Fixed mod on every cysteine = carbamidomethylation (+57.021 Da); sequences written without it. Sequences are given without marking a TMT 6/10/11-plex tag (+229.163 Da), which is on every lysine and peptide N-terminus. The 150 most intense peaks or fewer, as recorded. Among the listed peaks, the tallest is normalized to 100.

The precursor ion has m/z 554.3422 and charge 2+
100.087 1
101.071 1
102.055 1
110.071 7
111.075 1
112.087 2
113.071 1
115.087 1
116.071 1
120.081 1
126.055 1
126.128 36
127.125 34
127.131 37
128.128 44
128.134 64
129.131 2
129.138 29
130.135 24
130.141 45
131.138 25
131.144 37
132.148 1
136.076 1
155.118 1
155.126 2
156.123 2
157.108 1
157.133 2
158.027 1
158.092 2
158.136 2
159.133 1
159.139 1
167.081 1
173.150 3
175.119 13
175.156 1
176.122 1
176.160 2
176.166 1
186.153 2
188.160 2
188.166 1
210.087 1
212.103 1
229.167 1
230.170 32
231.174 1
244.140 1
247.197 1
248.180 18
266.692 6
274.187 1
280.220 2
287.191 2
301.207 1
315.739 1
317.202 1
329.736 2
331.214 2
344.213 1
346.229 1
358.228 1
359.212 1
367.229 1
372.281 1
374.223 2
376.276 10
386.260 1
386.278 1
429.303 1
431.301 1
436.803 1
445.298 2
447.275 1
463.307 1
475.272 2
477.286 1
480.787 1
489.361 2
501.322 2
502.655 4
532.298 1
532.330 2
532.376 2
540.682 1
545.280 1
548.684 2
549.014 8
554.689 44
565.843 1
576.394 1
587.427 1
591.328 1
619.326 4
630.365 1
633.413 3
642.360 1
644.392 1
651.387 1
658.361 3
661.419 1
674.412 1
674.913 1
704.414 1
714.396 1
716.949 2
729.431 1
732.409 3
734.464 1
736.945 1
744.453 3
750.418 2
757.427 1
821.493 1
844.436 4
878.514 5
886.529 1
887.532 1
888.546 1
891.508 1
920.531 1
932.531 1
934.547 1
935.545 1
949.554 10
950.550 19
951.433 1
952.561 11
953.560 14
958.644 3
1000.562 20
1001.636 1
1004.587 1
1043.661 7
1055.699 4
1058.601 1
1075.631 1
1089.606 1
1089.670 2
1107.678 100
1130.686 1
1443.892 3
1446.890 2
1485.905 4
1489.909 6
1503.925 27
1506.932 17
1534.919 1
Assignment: GSTGSLK
Confidence in the match: 0.90
Modified residues: only the fixed ones
Molecular formula: C42[13C]8H88N10[15N]2O15
Precursor mass error: -0.2 ppm
Backbone bonds with an ion: 6 of 6
Protein: Calmodulin-regulated spectrin-associated protein 3 (CAMSAP3, Q9P1Y5)
Residues: 372-378
Protein's organism: Homo sapiens
Observed mass: 1106.670 Da
Labelled peaks: y1 +K at 376.276, y2 +L at 489.361, y3 +S at 576.394, y4 +G at 633.413, y5 +T at 734.464, y6 +S at 821.493, b1 +G at 287.191, b2 +S at 374.223, b3 +T at 475.272, b4 +G at 532.298, b5 +S at 619.326, b6 +L at 732.409, b6-H2O at 714.396, a2 at 346.229, a3 at 447.275, a5 at 591.328, a6 at 704.414, precursor at 1107.678, intact tag at 230.170, reporter at 126.128, reporter at 127.125, reporter at 127.131, reporter at 128.128, reporter at 128.134, reporter at 129.131, reporter at 129.138, reporter at 130.135, reporter at 130.141, reporter at 131.138, reporter at 131.144, reporter iso1 at 132.148, intact tag iso1 at 231.174

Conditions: Source species: Homo sapiens. The protease used was trypsin. Note that the instrument was Q Exactive HF-X. Processing: isotope clusters collapsed and converted to charge 1; other peaks left as measured.